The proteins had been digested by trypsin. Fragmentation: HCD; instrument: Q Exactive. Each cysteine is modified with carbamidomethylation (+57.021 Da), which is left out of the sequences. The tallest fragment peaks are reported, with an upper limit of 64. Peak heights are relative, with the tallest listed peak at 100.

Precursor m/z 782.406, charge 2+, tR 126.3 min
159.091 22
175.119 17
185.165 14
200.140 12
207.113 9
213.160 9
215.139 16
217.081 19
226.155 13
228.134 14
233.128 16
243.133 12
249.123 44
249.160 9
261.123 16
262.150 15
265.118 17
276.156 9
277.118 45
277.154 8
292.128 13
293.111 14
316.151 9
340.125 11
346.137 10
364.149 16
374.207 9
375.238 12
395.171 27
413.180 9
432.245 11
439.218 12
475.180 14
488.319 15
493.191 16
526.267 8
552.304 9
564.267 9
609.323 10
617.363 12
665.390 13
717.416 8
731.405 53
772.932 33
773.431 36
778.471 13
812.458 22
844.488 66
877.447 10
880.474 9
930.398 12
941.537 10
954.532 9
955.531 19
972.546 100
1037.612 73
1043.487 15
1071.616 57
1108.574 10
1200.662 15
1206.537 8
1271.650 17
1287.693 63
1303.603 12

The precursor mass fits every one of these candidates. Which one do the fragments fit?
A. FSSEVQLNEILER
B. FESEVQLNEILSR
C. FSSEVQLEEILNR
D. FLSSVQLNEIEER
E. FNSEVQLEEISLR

FESEVQLNEILSR (B).

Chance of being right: 0.99
Peak annotations: y(1) 175.12; internal VQ-CO 200.14; internal EI-CO 215.14; internal ES 217.08; internal VQ 228.13; internal EI 243.13; a(2) 249.12; y(2) 262.15; b(2) 277.12; internal SEV 316.15; b(3)-H2O 346.14; b(3) 364.15; y(3) 375.24; b(4)-H2O 475.18; y(4) 488.32; b(4) 493.19; y(5) 617.36; y(6) 731.41; y(7) 844.49; y(8)-H2O 954.53; y(8)-NH3 955.53; y(8) 972.55; y(9) 1071.62; y(10) 1200.66; y(11) 1287.69